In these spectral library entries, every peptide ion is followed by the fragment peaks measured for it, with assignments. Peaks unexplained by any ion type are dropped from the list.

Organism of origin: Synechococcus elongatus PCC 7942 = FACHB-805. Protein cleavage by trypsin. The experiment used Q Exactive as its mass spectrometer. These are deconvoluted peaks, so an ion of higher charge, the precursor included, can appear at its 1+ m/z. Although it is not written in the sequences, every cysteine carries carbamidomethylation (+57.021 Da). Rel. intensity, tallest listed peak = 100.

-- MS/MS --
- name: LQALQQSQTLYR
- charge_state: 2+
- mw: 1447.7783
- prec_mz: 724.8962
136.076|62 [immonium Y];158.092|31 [y1-NH3];175.119|42 [y1];225.124|19 [b2-NH3];242.150|100 [b2];296.161|7 [b3-NH3];313.186|82 [b3];338.181|14 [y2]
503.257|18 [y8-H2O++];552.315|7 [y4];659.347|44 [y11-H2O++];767.403|21 [y6];895.455|40 [y7];1006.491|16 [y8-NH3];1023.524|48 [y8];1136.613|21 [y9]
1207.640|46 [y10]
Match confidence: 0.99